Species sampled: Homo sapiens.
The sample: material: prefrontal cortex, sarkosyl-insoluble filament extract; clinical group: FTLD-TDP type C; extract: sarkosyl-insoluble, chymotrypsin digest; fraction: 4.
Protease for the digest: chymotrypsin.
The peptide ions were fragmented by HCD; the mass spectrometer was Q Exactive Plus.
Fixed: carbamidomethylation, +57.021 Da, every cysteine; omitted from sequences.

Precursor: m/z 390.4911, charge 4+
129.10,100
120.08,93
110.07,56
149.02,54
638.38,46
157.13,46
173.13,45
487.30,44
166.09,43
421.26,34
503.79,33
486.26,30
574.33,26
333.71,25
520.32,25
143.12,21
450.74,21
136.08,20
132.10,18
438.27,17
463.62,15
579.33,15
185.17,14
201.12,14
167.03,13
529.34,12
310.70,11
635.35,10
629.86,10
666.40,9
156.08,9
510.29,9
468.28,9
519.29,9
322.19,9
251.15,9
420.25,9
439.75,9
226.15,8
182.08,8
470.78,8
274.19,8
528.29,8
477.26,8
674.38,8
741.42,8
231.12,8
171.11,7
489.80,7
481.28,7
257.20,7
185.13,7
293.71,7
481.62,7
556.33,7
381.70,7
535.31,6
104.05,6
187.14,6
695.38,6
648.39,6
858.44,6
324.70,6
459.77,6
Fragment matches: 120.08 = imm. F, 638.38 = y10²⁺, 487.30 = y12³⁺, 166.09 = y1, 421.26 = y3, 574.33 = y9²⁺, 520.32 = y4, 143.12 = a2, 463.62 = y11³⁺, 635.35 = y5, 629.86 = y10-NH3²⁺, 510.29 = y8²⁺, 322.19 = y2, 171.11 = b2
Ranking:
* VAIKKKQQDVVRF (confident, 99%)
Mods: none
Calculated mass: 1557.9355 Da
Intensity explained: 33%
Cleavages seen: 10 of 12
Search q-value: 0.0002
From protein: SH3 domain-binding glutamic acid-rich-like protein 2 (SH3BGRL2, Q9UJC5)
Organism: Homo sapiens
Neutral mass: 1557.935 Da